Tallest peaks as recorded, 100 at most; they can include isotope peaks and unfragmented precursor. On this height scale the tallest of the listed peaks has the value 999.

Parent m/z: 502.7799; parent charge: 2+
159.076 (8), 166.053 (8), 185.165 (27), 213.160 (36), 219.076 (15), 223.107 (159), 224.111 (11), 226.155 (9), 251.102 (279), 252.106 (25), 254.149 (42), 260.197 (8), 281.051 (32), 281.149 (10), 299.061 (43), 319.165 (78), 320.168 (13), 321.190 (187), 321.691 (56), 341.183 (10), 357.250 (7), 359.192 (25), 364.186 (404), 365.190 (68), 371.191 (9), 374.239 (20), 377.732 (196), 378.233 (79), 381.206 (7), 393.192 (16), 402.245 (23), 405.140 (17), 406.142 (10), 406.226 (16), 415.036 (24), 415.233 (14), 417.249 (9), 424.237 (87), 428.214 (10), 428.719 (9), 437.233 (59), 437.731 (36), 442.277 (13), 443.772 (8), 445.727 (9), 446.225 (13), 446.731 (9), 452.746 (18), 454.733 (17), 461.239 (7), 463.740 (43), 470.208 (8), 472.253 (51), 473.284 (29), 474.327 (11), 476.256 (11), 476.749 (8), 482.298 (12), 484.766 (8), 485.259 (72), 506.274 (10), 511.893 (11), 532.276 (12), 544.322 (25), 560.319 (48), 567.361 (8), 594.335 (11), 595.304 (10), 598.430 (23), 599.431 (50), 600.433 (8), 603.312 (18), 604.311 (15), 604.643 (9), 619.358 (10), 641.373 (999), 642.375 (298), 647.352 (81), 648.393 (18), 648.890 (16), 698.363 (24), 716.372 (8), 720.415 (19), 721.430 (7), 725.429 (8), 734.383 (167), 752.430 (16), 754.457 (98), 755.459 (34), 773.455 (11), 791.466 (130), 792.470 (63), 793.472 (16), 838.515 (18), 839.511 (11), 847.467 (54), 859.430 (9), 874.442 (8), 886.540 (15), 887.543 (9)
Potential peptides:
#1 SYLPAANRL, probability 99%
PTMs: none
Theoretical neutral mass: 1003.5451 Da
Explained intensity: 63%
Cleavages seen: 6 of 8
Species: Homo sapiens
Measured neutral mass: 1003.545 Da
Fragment ions:
- 223.107: a2
- 224.111: a2 iso1
- 251.102: b2
- 252.106: b2 iso1
- 321.190: y6++
- 321.691: y6++ iso1
- 364.186: b3
- 365.190: b3 iso1
- 377.732: y7++
- 378.233: y7++ iso1
- 402.245: y3
- 437.233: b8++
- 437.731: b8++ iso1
- 461.239: b4
- 473.284: y4
- 532.276: b5
- 544.322: y5
- 603.312: b6
- 604.311: b6 iso1
- 641.373: y6
- 642.375: y6 iso1
- 754.457: y7
- 755.459: y7 iso1

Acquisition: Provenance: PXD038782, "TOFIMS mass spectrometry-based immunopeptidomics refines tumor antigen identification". Sampled organism(s): Homo sapiens. The study implements ion mobility timsTOF mass spectrometry for immunopeptidomics of HLA-presented peptides and compares it with orbitrap-based immunopeptidomics on benign and malignant primary samples of solid tissue and hematological origin. Benign tissue immunopeptidomes were used to build reference databases and to identify tumor antigens. Sample details: extract: HLA ligand immunoaffinity purification; method: Orbitrap Fusion Lumos DDA. Digestion: none; peptides measured without protease treatment. Note that fragmentation was by CID.